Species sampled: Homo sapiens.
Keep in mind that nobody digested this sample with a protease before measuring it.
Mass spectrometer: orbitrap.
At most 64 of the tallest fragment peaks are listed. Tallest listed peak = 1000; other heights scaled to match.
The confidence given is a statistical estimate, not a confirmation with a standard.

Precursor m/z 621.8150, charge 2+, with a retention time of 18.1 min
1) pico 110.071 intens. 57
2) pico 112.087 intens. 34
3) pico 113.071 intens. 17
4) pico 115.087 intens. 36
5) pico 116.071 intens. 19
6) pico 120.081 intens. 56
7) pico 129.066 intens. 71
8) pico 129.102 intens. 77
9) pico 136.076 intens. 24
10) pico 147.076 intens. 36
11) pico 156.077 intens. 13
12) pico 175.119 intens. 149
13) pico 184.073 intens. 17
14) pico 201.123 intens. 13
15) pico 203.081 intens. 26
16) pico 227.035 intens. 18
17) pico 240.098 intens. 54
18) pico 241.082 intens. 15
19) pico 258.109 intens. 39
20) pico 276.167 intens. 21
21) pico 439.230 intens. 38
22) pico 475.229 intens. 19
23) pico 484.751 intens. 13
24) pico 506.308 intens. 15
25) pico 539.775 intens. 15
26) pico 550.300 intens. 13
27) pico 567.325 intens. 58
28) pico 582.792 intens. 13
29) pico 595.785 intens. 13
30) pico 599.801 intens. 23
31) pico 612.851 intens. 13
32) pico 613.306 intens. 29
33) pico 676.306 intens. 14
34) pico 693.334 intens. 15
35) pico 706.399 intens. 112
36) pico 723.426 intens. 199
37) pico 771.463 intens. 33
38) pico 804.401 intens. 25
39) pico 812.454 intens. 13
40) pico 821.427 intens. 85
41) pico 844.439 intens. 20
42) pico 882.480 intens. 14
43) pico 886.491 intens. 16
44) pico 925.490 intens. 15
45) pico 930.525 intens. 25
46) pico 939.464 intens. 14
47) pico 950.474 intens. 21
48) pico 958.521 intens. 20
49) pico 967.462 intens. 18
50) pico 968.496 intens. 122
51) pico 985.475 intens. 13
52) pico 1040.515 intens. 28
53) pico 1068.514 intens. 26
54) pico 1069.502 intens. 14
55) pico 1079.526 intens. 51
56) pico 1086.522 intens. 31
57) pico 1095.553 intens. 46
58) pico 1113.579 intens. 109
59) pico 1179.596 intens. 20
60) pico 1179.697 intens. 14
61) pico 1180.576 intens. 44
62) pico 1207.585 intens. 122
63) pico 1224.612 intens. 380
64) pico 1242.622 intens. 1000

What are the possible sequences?
EQFDRKYTR
Match confidence: near certain, 99%
Also possible: none

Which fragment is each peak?
175.119 y1 | 276.167 y2 | 439.230 y3 | 567.325 y4 | 723.426 y5 | 1113.579 y8 | 258.109 b2 | 676.306 b5 | 804.401 b6 | 967.462 b7 | 1068.514 b8 | 550.300 y4-NH3 | 706.399 y5-NH3 | 821.427 y6-NH3 | 968.496 y7-NH3 | 484.751 y7-NH3^2 | 240.098 b2-H2O | 241.082 b2-NH3 | 475.229 b7-H2O^2 | 939.464 a7 | 1040.515 a8 | 613.306 precursor-NH3^2 | 1242.622 precursor | 112.087 immonium R-NH3 | 120.081 immonium F | 136.076 immonium Y